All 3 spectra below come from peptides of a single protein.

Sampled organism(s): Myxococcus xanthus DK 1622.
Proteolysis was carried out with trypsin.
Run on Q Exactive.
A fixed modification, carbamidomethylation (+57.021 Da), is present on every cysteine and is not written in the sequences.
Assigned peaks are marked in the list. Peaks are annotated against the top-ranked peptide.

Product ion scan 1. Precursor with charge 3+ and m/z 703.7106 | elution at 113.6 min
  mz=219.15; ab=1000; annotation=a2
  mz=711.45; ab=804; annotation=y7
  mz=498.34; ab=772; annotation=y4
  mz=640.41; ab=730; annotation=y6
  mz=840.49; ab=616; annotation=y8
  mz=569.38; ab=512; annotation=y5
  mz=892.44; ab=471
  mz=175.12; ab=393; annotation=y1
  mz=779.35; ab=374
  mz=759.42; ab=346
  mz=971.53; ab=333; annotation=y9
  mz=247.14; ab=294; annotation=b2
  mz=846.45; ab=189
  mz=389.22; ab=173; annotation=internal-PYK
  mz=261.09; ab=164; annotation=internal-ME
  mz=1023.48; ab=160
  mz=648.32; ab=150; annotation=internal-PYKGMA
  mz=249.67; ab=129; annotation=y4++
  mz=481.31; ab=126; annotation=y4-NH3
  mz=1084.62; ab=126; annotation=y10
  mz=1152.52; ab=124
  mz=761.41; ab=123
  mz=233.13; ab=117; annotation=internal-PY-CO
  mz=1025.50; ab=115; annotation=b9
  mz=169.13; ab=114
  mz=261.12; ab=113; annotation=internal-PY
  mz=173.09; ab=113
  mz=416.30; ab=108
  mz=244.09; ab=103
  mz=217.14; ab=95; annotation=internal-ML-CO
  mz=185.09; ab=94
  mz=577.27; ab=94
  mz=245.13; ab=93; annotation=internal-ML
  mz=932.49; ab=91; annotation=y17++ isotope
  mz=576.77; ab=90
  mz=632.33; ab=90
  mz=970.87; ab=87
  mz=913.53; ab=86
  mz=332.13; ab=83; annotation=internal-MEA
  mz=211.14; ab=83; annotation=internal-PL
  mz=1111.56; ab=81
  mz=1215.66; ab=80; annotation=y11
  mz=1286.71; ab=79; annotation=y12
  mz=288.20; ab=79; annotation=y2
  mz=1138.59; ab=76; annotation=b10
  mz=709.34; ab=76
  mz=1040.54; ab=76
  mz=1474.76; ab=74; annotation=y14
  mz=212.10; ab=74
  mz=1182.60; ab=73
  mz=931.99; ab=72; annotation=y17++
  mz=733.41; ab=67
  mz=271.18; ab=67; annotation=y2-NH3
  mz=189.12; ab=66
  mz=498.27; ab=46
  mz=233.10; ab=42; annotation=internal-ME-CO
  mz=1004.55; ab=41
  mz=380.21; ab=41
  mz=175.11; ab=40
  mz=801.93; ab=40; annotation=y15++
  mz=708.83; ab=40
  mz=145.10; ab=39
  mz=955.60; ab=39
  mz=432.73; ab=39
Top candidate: FVPYKGMAMLMEAAAPLIR
Est. probability: 0.99
Not ruled out: none

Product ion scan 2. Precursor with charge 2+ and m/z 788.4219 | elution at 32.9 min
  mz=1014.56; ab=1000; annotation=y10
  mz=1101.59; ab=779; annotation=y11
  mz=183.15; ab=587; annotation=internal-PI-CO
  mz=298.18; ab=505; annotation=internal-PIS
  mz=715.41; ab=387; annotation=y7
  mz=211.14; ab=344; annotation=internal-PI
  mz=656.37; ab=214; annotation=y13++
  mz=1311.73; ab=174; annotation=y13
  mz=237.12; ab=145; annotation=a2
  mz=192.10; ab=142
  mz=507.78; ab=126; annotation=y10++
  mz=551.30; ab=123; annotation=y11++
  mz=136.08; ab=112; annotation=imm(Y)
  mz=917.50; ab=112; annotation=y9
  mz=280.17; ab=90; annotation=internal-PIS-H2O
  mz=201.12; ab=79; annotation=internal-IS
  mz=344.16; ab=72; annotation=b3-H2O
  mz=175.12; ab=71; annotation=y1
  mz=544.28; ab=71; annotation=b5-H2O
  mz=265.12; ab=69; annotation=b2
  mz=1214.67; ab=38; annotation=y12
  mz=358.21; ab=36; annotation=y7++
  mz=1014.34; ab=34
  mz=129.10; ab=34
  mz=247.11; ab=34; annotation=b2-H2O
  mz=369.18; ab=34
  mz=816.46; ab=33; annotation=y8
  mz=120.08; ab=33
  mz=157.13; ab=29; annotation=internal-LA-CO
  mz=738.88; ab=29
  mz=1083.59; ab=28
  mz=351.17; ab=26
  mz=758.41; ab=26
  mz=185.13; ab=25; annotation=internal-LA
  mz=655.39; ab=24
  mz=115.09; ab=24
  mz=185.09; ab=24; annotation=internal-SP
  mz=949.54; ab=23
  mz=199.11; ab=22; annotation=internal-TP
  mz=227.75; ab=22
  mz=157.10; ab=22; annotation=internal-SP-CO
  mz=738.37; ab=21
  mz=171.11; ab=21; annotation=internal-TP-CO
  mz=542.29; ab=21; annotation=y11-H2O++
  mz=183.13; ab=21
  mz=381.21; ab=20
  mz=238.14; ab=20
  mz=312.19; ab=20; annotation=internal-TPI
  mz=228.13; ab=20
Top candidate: YTPISPTTPSTLAAR
Est. probability: 0.99
Not ruled out: none

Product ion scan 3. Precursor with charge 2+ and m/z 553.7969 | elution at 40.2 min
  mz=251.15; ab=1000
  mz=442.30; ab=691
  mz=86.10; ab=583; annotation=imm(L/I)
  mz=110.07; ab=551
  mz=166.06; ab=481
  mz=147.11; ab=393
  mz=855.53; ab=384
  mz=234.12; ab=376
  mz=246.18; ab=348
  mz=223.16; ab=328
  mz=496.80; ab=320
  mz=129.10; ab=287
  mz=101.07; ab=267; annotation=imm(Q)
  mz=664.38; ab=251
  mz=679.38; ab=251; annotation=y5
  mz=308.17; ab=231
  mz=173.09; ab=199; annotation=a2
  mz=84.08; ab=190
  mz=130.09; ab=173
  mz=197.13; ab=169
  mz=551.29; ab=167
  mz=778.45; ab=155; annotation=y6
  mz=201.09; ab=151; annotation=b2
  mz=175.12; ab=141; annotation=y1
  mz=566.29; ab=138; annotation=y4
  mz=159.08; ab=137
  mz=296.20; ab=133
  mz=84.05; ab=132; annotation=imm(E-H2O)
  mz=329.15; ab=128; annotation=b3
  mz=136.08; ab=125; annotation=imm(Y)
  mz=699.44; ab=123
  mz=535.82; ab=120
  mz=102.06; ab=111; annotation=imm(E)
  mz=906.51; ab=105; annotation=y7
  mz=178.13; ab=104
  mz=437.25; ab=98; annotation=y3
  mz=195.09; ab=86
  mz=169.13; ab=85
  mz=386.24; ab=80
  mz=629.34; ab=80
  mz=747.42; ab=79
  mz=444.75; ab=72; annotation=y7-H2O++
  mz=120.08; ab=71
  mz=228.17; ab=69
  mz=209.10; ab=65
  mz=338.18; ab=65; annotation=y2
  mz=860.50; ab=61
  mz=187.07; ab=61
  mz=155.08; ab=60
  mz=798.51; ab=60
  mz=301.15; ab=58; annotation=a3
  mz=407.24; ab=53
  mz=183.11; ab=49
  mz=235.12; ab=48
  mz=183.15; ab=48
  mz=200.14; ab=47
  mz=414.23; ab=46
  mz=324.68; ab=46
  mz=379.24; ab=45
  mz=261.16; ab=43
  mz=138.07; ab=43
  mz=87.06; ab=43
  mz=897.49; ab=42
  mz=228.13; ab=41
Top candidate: AEQVLEVYR
Est. probability: 0.99
Not ruled out: none
Probable co-eluting peptide: LHGVSGIPVVK (2+), giving y1 147.11, y2 246.18, b2 251.15, b3 308.17, b4 407.24, y4 442.30, b6 551.29, b7 664.38, y7 699.44, y8 798.51, y9 855.53, b9 860.50

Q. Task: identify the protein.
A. Glycosyl transferase, group 1 (MXAN_7441, Q1CVM7).

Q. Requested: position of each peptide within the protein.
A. YTPISPTTPSTLAAR (175-189), FVPYKGMAMLMEAAAPLIR (299-317), AEQVLEVYR (459-467).

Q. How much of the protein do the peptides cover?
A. 9% of the protein: 43 of 484 residues.